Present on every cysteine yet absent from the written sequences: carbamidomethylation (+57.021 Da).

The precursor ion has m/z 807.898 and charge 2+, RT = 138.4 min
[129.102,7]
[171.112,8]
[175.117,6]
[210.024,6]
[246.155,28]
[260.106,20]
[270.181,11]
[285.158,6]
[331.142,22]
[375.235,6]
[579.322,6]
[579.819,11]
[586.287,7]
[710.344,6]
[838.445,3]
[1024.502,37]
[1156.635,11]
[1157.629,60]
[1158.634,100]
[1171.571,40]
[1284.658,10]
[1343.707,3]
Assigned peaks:
y10: 1171.57
y9: 1024.50
b4: 331.14
b3: 260.11
y11: 1284.66
y10(2+): 586.29
y3: 375.24
y6: 710.34
y1: 175.12
y7: 838.45
Best candidate: GAMALFGEKYGDTVR (0.99)
Monoisotopic mass: 1613.7872 Da; Intensity explained: 38%; Bond coverage: 8 of 14; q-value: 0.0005; Species: Pseudomonas putida

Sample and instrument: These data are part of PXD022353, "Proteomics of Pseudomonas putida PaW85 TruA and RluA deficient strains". Source species: Pseudomonas putida KT2440. Sample conditions: strain: PaW85 (KT2440 isogenic); material: whole cells; genotype: truA deletion; medium: M9 glucose + casamino acids; time: mid-log phase. The digestion used trypsin. Measurements were performed with LTQ Orbitrap XL as the instrument.